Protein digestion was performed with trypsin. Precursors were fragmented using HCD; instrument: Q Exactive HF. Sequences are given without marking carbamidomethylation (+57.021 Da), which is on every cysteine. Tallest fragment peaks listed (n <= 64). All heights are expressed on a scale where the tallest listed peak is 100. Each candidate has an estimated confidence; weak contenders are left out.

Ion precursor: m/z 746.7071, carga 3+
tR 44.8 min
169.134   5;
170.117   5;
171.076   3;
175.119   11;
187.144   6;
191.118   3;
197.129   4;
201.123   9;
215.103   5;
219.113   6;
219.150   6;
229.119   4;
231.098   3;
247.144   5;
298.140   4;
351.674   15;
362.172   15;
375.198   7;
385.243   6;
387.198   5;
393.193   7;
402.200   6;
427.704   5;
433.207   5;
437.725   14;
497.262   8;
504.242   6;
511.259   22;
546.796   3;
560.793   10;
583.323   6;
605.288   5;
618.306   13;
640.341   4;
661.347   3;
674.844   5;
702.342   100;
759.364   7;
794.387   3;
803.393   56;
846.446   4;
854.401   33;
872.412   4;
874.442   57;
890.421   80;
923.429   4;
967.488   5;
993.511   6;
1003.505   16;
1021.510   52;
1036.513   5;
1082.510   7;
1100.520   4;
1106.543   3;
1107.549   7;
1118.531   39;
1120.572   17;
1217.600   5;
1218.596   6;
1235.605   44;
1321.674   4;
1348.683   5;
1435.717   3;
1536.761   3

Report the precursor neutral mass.
The calculation (m/z − 1.00728) × 3 returns 2237.099 Da.

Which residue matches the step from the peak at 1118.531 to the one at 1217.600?
The gap equals 99.069 and corresponds to valine (V), which has a residue mass of 99.068.

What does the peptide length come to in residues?
Its length is 20 residues.

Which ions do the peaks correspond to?
internal PV-28 at 169.13, y1 at 175.12, internal AF-28 at 191.12, internal PV at 197.13, internal LS at 201.12, internal VD at 215.10, internal AF at 219.11, internal FV-28 at 219.15, internal DL at 229.12, b2 at 231.10, internal FV at 247.14, y6^2+ at 351.67, internal FVD at 362.17, y3 at 375.20, b3 at 387.20, y7-18^2+ at 393.19, internal AFVD at 433.21, b8^2+ at 437.73, y4 at 504.24, b9^2+ at 511.26, b10^2+ at 560.79, b5 at 583.32, y5 at 605.29, b11^2+ at 618.31, b6 at 640.34, b12^2+ at 674.84, y6 at 702.34, a8 at 846.45, y8-18 at 872.41, b8 at 874.44, y8 at 890.42, a9 at 993.51, y9 at 1003.51, b9 at 1021.51, y10-18 at 1100.52, y10 at 1118.53, b10 at 1120.57, y11 at 1217.60, y11 iso1 at 1218.60, b11 at 1235.61, b12 at 1348.68, b13 at 1435.72, b14 at 1536.76

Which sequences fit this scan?
1. TERPVGYAFVDLSTPTEAER (confidence 0.99)

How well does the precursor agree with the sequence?
Against the calculated m/z of 746.7061, the error is +1.4 ppm.

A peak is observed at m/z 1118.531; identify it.
The ion y10 accounts for m/z 1118.531: the last 10 residues (DLSTPTEAER), charge 1+.